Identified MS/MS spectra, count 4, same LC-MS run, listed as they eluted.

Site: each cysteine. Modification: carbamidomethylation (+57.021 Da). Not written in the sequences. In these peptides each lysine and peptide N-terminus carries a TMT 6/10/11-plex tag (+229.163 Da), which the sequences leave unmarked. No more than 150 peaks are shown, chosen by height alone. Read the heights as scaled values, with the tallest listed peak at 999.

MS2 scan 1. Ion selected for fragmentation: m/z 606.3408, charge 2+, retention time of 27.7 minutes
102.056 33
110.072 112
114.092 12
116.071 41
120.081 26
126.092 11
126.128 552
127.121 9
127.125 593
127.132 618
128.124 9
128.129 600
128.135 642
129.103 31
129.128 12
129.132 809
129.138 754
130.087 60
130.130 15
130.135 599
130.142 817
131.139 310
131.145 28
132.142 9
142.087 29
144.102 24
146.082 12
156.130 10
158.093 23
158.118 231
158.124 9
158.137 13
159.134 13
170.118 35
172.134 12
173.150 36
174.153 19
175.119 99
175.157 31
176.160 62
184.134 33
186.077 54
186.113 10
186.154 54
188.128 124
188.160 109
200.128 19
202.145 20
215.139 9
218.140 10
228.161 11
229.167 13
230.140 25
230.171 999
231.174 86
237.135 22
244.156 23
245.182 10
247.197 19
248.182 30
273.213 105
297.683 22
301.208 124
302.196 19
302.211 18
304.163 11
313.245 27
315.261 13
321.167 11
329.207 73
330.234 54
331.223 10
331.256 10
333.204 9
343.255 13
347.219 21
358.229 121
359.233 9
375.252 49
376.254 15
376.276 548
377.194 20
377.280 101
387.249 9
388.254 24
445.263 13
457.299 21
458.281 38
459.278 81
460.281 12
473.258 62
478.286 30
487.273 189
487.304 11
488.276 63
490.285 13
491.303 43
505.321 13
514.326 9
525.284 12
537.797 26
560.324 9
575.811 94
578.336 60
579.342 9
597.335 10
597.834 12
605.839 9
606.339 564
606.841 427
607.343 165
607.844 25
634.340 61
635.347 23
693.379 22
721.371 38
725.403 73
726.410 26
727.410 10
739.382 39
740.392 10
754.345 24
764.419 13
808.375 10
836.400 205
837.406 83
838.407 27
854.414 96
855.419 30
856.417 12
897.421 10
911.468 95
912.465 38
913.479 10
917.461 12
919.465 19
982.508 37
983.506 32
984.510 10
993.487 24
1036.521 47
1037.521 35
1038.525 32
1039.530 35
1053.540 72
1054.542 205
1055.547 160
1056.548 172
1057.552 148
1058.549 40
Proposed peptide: AGEFSDK (99%)
Precursor error: +5.9 ppm | Source protein: Tripartite motif-containing protein 26 (Trim26, Q99PN3) | Protein's organism: Mus musculus | Neutral mass: 1210.667 Da
Fragment ions:
- 102.056: E immonium
- 120.081: F immonium
- 126.128: tag reporter
- 127.121: tag reporter
- 127.125: tag reporter
- 127.132: tag reporter
- 128.124: tag reporter
- 128.129: tag reporter
- 128.135: tag reporter
- 129.128: tag reporter
- 129.132: tag reporter
- 129.138: tag reporter
- 130.130: tag reporter
- 130.135: tag reporter
- 130.142: tag reporter
- 131.139: tag reporter
- 131.145: tag reporter
- 132.142: tag reporter M+1
- 230.171: intact tag
- 231.174: intact tag M+1
- 273.213: a1
- 301.208: b1
- 302.211: b1 M+1
- 330.234: a2
- 358.229: b2
- 359.233: b2 M+1
- 376.276: y1
- 377.280: y1 M+1
- 459.278: a3
- 460.281: a3 M+1
- 487.273: b3
- 488.276: b3 M+1
- 491.303: y2
- 560.324: y3-H2O
- 578.336: y3
- 579.342: y3 M+1
- 597.335: prec-H2O^2+
- 597.834: prec-H2O^2+ M+1
- 606.339: prec^2+
- 606.841: prec^2+ M+1
- 607.343: prec^2+ M+2
- 607.844: prec^2+ M+3
- 634.340: b4
- 635.347: b4 M+1
- 693.379: a5
- 721.371: b5
- 725.403: y4
- 726.410: y4 M+1
- 727.410: y4 M+2
- 836.400: b6
- 837.406: b6 M+1
- 838.407: b6 M+2
- 911.468: y6
- 912.465: y6 M+1

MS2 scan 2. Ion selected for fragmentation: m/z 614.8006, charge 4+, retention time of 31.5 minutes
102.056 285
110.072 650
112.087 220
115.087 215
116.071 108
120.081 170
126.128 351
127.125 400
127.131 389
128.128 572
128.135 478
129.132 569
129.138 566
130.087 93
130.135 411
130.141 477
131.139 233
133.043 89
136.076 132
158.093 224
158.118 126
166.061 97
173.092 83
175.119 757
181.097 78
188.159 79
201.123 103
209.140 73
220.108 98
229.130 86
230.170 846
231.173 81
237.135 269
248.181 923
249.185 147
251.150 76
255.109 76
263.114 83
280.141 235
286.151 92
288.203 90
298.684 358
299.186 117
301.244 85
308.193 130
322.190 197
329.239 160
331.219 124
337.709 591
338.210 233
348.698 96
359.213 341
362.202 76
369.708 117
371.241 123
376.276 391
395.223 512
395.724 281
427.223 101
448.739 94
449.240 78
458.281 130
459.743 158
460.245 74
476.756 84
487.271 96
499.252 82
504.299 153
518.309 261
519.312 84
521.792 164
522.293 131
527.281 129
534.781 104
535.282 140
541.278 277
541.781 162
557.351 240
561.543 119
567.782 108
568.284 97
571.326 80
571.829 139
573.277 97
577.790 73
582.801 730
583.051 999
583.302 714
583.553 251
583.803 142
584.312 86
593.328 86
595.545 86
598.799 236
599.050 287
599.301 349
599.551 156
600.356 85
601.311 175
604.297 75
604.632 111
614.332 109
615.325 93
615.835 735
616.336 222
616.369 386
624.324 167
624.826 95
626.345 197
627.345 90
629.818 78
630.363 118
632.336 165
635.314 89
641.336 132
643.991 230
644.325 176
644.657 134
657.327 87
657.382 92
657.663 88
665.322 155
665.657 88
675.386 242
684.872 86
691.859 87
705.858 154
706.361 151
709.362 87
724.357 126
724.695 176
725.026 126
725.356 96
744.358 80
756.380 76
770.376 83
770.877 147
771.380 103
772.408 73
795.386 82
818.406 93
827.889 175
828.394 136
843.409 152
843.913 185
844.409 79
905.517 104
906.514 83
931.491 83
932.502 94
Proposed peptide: EQRPM[Oxidation]EELSEEDRFM[Oxidation]LR (90%)
Precursor error: +2.4 ppm | Source protein: Formin-like protein 1 (Fmnl1, Q9JL26) | Protein's organism: Mus musculus | Neutral mass: 2455.173 Da
Fragment ions:
- 102.056: E immonium
- 112.087: R-NH3 immonium
- 120.081: F immonium
- 126.128: tag reporter
- 127.125: tag reporter
- 127.131: tag reporter
- 128.128: tag reporter
- 128.135: tag reporter
- 129.132: tag reporter
- 129.138: tag reporter
- 130.135: tag reporter
- 130.141: tag reporter
- 131.139: tag reporter
- 158.093: y1-NH3
- 175.119: y1
- 230.170: intact tag
- 231.173: intact tag M+1
- 288.203: y2
- 322.190: b3^2+
- 331.219: a1
- 337.709: y5-CH4SO^2+
- 338.210: y5-CH4SO^2+ M+1
- 359.213: b1
- 362.202: b4-NH3^2+
- 369.708: y5^2+
- 371.241: y3-CH4SO
- 395.223: y6-CH4SO^2+
- 395.724: y6-CH4SO^2+ M+1
- 427.223: y6^2+
- 487.271: b2
- 518.309: y4-CH4SO
- 519.312: y4-CH4SO M+1
- 573.277: b7^2+
- 598.799: prec-CH4SO^4+
- 599.050: prec-CH4SO^4+ M+1
- 599.301: prec-CH4SO^4+ M+2
- 599.551: prec-CH4SO^4+ M+3
- 626.345: b3-NH3
- 627.345: b3-NH3 M+1
- 629.818: b8^2+

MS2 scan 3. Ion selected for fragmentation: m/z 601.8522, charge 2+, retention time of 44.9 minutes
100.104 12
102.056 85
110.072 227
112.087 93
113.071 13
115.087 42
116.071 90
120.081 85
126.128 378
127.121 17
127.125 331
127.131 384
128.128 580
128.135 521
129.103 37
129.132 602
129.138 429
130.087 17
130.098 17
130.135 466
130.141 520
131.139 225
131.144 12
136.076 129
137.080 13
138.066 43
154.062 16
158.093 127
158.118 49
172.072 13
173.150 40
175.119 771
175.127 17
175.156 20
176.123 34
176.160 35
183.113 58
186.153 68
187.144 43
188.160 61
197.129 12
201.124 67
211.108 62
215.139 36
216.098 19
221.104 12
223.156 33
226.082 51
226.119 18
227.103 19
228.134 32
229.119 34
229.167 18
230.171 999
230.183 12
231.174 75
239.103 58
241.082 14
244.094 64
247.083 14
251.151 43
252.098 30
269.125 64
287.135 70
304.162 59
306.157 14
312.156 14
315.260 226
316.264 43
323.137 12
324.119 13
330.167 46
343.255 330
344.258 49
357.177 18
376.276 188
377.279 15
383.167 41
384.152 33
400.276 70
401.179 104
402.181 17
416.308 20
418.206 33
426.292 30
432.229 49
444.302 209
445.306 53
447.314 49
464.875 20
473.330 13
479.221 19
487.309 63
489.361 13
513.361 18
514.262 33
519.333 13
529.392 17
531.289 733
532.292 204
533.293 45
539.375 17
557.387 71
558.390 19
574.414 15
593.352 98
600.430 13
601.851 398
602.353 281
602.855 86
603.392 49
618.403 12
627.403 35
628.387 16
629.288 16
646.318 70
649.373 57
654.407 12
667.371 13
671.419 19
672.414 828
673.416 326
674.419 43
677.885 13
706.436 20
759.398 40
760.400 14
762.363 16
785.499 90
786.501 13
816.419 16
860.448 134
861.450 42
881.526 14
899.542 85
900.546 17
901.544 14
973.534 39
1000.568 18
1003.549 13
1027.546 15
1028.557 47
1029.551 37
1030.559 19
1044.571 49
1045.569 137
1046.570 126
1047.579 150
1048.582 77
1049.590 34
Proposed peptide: LTLDINER (99%)
Precursor error: +2.4 ppm | Source protein: Regulator of nonsense transcripts 2 (Upf2, A2AT37) | Protein's organism: Mus musculus | Neutral mass: 1201.690 Da
Fragment ions:
- 102.056: E immonium
- 112.087: R-NH3 immonium
- 126.128: tag reporter
- 127.121: tag reporter
- 127.125: tag reporter
- 127.131: tag reporter
- 128.128: tag reporter
- 128.135: tag reporter
- 129.132: tag reporter
- 129.138: tag reporter
- 130.135: tag reporter
- 130.141: tag reporter
- 131.139: tag reporter
- 131.144: tag reporter
- 158.093: y1-NH3
- 175.119: y1
- 176.123: y1 M+1
- 187.144: int. TL-CO
- 197.129: int. TL-H2O
- 201.124: int. LD-CO
- 215.139: int. TL
- 216.098: int. NE-CO
- 226.082: int. NE-H2O
- 228.134: int. IN
- 229.119: int. LD
- 230.171: intact tag
- 231.174: intact tag M+1
- 244.094: int. NE
- 287.135: y2-NH3
- 304.162: y2
- 312.156: int. TLD-H2O
- 315.260: a1
- 316.264: a1 M+1
- 330.167: int. TLD
- 343.255: b1
- 344.258: b1 M+1
- 357.177: int. INE
- 401.179: y3-NH3
- 402.181: y3-NH3 M+1
- 416.308: a2
- 418.206: y3
- 426.292: b2-H2O
- 444.302: b2
- 445.306: b2 M+1
- 514.262: y4-NH3
- 529.392: a3
- 531.289: y4
- 532.292: y4 M+1
- 533.293: y4 M+2
- 539.375: b3-H2O
- 557.387: b3
- 558.390: b3 M+1
- 601.851: prec^2+
- 602.353: prec^2+ M+1
- 602.855: prec^2+ M+2
- 629.288: y5-NH3
- 646.318: y5
- 654.407: b4-H2O
- 672.414: b4
- 673.416: b4 M+1
- 674.419: b4 M+2
- 759.398: y6
- 760.400: y6 M+1
- 785.499: b5
- 786.501: b5 M+1
- 860.448: y7
- 861.450: y7 M+1
- 881.526: b6-H2O
- 899.542: b6
- 900.546: b6 M+1
- 901.544: b6 M+2

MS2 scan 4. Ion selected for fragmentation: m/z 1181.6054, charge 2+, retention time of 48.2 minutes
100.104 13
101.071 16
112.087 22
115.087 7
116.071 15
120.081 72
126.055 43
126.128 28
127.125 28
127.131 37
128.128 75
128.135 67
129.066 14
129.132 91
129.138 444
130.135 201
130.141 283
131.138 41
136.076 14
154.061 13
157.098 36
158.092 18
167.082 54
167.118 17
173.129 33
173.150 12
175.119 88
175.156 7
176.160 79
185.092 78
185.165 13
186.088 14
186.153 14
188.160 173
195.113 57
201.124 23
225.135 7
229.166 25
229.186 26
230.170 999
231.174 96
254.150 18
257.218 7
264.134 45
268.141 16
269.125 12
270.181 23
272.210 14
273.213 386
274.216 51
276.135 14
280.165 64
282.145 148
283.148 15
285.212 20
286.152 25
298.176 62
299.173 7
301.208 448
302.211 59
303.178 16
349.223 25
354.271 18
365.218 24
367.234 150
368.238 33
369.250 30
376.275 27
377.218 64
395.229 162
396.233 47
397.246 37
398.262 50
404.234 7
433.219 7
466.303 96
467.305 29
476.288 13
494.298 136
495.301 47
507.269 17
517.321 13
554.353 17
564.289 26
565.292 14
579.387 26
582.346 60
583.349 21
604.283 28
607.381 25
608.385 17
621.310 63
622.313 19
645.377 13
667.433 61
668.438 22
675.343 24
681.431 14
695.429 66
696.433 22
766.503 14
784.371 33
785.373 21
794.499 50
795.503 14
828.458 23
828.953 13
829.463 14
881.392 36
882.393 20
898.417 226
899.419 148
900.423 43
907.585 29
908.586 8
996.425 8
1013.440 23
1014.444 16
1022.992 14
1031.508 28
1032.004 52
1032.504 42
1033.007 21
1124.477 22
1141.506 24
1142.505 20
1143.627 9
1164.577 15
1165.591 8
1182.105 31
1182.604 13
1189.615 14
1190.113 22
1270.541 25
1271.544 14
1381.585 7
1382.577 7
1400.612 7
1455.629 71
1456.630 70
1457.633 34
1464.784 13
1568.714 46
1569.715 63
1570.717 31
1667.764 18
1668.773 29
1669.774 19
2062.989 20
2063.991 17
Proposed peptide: APPSIVLGQEQDNYGGGFQR (99%)
Precursor error: +2.0 ppm | Source protein: Serum amyloid P-component (Apcs, P12246) | Protein's organism: Mus musculus | Neutral mass: 2361.196 Da
Fragment ions:
- 101.071: Q immonium
- 112.087: R-NH3 immonium
- 120.081: F immonium
- 126.128: tag reporter
- 127.125: tag reporter
- 127.131: tag reporter
- 128.128: tag reporter
- 128.135: tag reporter
- 129.132: tag reporter
- 129.138: tag reporter
- 130.135: tag reporter
- 130.141: tag reporter
- 131.138: tag reporter
- 136.076: Y immonium
- 158.092: y1-NH3
- 175.119: y1
- 230.170: intact tag
- 231.174: intact tag M+1
- 264.134: int. PPS-H2O
- 270.181: int. VLG
- 273.213: a1
- 274.216: a1 M+1
- 280.165: int. PSI-H2O
- 282.145: int. PPS
- 283.148: int. PPS M+1
- 286.152: y2-NH3
- 298.176: int. PSI
- 299.173: int. LGQ
- 301.208: b1
- 302.211: b1 M+1
- 303.178: y2
- 395.229: int. PPSI
- 396.233: int. PPSI M+1
- 397.246: int. PSIV
- 398.262: b2
- 433.219: y3-NH3
- 494.298: int. PPSIV
- 495.301: int. PPSIV M+1
- 507.269: y4
- 554.353: a4
- 564.289: y5
- 565.292: y5 M+1
- 582.346: b4
- 583.349: b4 M+1
- 604.283: y6-NH3
- 607.381: int. PPSIVL
- 608.385: int. PPSIVL M+1
- 621.310: y6
- 622.313: y6 M+1
- 667.433: a5
- 668.438: a5 M+1
- 695.429: b5
- 696.433: b5 M+1
- 766.503: a6
- 784.371: y7
- 785.373: y7 M+1
- 794.499: b6
- 795.503: b6 M+1
- 881.392: y8-NH3
- 882.393: y8-NH3 M+1
- 898.417: y8
- 899.419: y8 M+1
- 900.423: y8 M+2
- 907.585: b7
- 908.586: b7 M+1
- 996.425: y9-NH3
- 1013.440: y9
- 1014.444: y9 M+1
- 1022.992: y19-NH3^2+
- 1031.508: y19^2+
- 1032.004: y19^2+ M+1
- 1032.504: y19^2+ M+2
- 1033.007: y19^2+ M+3
- 1124.477: y10-NH3
- 1141.506: y10
- 1142.505: y10 M+1
- 1270.541: y11
- 1271.544: y11 M+1
- 1381.585: y12-NH3
- 1382.577: y12-NH3 M+1
- 1455.629: y13
- 1456.630: y13 M+1
- 1457.633: y13 M+2
- 1464.784: b12
- 1568.714: y14
- 1569.715: y14 M+1
- 1570.717: y14 M+2
- 1667.764: y15
- 1668.773: y15 M+1
- 1669.774: y15 M+2

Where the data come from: Sample from Mus musculus. Recorded for this sample: strain: C57BL/6 background; material: tibialis anterior muscle; health: mixed: healthy and Duchenne muscular dystrophy models; multiplexed genotypes: wild type, mdx, mdx52 (3 mice each); fraction: IEF fraction 41. Proteins were digested with trypsin. Acquired on Q Exactive with HCD.